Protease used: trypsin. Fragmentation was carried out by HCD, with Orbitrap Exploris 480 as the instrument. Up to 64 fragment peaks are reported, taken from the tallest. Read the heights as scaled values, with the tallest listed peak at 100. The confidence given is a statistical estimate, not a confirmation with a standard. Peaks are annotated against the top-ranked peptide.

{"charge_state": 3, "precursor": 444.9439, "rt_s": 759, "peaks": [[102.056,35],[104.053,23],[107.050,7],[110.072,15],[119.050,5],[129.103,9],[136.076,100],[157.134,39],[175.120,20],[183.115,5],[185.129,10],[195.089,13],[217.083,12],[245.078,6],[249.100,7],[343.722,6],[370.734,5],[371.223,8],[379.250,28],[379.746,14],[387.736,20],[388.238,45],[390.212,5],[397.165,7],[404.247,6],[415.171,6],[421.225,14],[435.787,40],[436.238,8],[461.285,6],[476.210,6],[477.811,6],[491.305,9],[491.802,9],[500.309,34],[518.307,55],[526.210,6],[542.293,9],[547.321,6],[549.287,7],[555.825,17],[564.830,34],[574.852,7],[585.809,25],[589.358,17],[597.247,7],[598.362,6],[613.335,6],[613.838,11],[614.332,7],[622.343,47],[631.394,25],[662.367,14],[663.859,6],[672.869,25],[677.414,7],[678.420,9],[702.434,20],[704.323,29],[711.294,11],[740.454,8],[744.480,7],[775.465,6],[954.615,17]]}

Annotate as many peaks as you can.
y4 = 461.285; y5 = 518.307; y6 = 631.394; y7 = 744.480; y9 = 954.615; y9 2+ = 477.811; y11 2+ = 574.852; b2 = 185.129; b7 = 702.434; y1-H2O = 129.103; a2 = 157.134; imm(H) = 110.072

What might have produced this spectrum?
ALGHPILLGASRK
Confidence: firm
Other contenders: nothing close
Probably mixed in: MQHEANYTDEELAKRNLR, charge 5, m/z 444.42; its peaks: y1 = 175.120; b3 = 397.165; b4 = 526.210; b5 = 597.247; b6 = 711.294